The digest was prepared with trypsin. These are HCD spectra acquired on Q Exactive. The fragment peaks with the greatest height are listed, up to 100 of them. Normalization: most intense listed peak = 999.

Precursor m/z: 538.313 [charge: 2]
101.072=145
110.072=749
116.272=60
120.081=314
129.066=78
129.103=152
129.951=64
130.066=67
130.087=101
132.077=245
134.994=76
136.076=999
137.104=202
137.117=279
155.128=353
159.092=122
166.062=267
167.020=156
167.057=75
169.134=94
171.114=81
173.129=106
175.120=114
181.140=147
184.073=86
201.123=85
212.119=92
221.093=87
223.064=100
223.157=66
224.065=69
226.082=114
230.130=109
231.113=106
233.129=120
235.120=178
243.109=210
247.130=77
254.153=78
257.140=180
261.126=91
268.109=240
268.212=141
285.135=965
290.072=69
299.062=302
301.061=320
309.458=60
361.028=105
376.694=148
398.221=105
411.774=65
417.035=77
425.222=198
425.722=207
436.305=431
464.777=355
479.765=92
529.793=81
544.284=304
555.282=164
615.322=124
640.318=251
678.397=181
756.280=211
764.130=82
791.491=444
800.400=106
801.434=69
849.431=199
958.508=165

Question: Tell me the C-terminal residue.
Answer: Lysine (K)

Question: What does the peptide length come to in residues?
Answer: Residue count: 9.

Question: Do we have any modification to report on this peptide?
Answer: Yes, report a heavy SILAC label on K9.

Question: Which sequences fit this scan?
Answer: FHINQPALK[Label:13C(6)15N(2)] (prob. 99%)

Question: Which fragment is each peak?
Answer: immonium Q = 101.07, immonium H = 110.07, immonium F = 120.08, y1-H2O+ = 137.12, y1+ = 155.13, a2+ = 257.14, y2+ = 268.21, b2+ = 285.14, b3+ = 398.22, y4+ = 436.31, y8++ = 464.78, parent-NH3++ = 529.79, b5+ = 640.32, y6+ = 678.40, y7+ = 791.49